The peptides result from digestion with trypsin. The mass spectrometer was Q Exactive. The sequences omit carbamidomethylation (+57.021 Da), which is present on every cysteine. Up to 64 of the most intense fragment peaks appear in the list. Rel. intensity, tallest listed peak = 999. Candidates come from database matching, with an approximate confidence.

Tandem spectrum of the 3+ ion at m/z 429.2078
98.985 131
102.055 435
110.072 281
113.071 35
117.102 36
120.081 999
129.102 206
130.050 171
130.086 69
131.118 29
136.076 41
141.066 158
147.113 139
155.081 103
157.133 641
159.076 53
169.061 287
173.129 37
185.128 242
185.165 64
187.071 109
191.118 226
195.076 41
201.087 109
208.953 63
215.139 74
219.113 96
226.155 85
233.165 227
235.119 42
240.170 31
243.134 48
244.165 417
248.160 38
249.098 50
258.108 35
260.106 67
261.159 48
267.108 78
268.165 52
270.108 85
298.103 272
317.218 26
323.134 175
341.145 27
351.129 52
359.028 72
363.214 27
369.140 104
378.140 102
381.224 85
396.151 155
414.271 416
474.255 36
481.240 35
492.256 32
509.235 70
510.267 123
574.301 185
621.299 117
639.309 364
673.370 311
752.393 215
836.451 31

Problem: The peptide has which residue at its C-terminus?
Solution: K = lysine.

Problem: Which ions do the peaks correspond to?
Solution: y1 (147.11), y2 (244.17), y3 (381.22), y3++ (191.12), y4 (510.27), y5 (639.31), y6 (752.39), b2 (187.07), y1-H2O (129.10), y1-NH3 (130.09), y2-H2O (226.16), y3-H2O (363.21), y4-H2O (492.26), y5-H2O (621.30), b2-H2O (169.06), b3-H2O (298.10), b4-H2O (369.14), a1 (102.06), a2 (159.08), internal EA (201.09), internal LE-CO (215.14), internal AF (219.11), internal FL-CO (233.17), internal HP (235.12), internal LE (243.13), internal EH-H2O (249.10), internal GEA (258.11), internal FL (261.16), internal EH (267.11), internal EEH-H2O (378.14), internal EEH (396.15), internal LEEH (509.24), immonium H (110.07), immonium F (120.08)

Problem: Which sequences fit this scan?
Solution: EGEAFLEEHPK, very strong, 99%

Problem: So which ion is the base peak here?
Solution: Assignment for m/z 120.081: immonium F, i.e. the immonium ion of phenylalanine.

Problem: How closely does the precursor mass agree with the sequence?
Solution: Calc. m/z 429.2068, error +2.3 ppm.